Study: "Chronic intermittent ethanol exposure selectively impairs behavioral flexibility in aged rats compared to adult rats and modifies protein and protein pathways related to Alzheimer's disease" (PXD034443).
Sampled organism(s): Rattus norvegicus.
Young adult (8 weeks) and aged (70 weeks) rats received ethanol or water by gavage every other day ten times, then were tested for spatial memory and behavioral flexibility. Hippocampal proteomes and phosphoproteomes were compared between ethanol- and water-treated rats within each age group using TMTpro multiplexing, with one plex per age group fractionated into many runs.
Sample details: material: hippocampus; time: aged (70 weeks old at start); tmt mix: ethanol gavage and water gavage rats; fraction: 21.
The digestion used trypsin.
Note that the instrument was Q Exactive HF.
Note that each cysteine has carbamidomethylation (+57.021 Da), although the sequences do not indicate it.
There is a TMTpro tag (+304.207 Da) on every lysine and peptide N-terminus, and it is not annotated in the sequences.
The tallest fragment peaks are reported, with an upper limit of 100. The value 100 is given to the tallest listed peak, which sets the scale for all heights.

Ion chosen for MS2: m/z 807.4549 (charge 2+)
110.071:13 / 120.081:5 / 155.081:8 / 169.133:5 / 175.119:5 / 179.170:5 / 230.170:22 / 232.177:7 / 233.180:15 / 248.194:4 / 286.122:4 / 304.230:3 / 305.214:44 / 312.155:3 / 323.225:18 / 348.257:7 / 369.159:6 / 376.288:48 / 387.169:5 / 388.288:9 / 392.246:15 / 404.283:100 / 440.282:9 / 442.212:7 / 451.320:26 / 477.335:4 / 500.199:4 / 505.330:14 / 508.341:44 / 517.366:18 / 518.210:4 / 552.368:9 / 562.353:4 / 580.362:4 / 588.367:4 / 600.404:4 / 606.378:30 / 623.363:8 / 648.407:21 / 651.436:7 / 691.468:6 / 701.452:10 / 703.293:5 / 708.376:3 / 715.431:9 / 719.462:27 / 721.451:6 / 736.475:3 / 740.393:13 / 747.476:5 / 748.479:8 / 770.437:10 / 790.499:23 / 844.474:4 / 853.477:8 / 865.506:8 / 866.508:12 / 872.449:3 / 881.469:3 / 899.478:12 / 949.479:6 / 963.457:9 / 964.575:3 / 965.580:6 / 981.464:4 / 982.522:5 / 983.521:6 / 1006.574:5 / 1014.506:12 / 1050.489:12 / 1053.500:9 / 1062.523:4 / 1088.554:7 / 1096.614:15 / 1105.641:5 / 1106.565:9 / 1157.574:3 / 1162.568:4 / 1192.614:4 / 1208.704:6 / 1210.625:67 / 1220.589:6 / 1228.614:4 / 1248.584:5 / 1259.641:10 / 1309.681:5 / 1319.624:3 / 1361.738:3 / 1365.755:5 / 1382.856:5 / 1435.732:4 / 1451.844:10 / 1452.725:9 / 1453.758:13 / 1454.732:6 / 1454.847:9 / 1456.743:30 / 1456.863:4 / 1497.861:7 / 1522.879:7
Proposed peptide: VPVDEFDGK
Confidence: 0.99
Other candidates: -
Modifications: only the fixed ones
Precursor mass error: -0.3 ppm
Matched intensity: 38%
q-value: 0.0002
Source protein: ATP-dependent RNA helicase DDX1 (Ddx1, Q641Y8)
Order not shown by the fragments: P2-V3
Identified fragments: 404.283 -> b1, 1210.625 -> y8, 376.288 -> a1, 305.214 -> whole tag, 508.341 -> y2, 451.320 -> y1, 899.478 -> y5, 1014.506 -> y6, 770.437 -> y4, 1106.565 -> b7, 715.431 -> b4, 623.363 -> y3, 1088.554 -> b7-H2O, 703.293 -> PVDEFD internal, 120.081 -> imm(F), 844.474 -> b5, 600.404 -> b3, 1192.614 -> y8-H2O, 881.469 -> y5-H2O, 312.155 -> PVD internal